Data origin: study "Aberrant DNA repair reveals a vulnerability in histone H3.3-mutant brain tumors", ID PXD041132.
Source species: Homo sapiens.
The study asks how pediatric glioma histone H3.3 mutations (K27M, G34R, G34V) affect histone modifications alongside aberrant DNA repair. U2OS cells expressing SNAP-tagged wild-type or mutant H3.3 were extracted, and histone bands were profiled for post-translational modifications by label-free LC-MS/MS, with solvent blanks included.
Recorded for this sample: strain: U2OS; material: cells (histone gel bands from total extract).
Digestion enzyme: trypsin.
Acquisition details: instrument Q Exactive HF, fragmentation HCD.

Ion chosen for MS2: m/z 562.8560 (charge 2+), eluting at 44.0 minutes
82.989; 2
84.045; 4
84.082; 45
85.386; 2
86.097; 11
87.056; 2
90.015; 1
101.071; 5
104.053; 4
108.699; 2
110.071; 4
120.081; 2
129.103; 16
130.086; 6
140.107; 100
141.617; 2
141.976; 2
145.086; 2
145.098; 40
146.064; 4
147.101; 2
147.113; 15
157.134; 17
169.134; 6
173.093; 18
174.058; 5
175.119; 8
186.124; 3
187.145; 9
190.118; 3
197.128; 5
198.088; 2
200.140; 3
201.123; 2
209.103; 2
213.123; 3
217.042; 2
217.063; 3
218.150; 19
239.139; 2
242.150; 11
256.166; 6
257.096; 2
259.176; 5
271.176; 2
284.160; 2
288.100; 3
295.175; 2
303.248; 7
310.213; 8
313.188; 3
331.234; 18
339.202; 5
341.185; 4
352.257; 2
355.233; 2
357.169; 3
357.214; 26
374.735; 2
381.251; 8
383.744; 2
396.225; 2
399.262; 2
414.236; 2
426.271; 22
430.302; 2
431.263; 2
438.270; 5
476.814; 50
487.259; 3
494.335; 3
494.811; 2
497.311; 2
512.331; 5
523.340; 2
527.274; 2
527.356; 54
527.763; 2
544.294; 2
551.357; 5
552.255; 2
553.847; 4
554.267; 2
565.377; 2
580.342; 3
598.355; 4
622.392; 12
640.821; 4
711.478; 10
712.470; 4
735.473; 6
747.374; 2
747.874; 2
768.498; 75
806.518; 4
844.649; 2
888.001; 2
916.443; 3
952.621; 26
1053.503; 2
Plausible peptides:
1) TAK[Propionyl]GK[Propionyl]PVLAK (probable, 90%)
Mods: propionylation on K3 and propionylation on K5
Monoisotopic mass: 1123.6965 Da
Bonds covered: 9 of 9
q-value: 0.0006
Protein match: L-aminoadipate-semialdehyde dehydrogenase-phosphopantetheinyl transferase (AASDHPPT, Q9NRN7)
Location: 87-96
Neutral mass: 1123.697 Da
Order not fixed by the main ion series: none
Matched peaks:
84.082 immonium K-NH3
86.097 immonium L/I
129.103 y1-H2O
130.086 y1-NH3
145.098 a2
147.113 y1
169.134 internal-PV-CO
173.093 b2
197.128 internal-PV
200.140 y2-H2O
201.123 y2-NH3
218.150 y2
242.150 internal-K[Propionyl]G
256.166 internal-AK[Propionyl]
310.213 internal-PVL
313.188 internal-AK[Propionyl]G
331.234 y3
339.202 b3-H2O
357.214 b3
381.251 internal-K[Propionyl]PV
396.225 b4-H2O
414.236 b4
426.271 internal-K[Propionyl]GK[Propionyl]
430.302 y4
438.270 internal-GK[Propionyl]PV
476.814 y8++
494.335 internal-K[Propionyl]PVL
497.311 internal-AK[Propionyl]GK[Propionyl]
512.331 y9++
527.356 y5
553.847 prec-H2O++
580.342 b5-H2O
598.355 b5
711.478 y6
768.498 y7
952.621 y8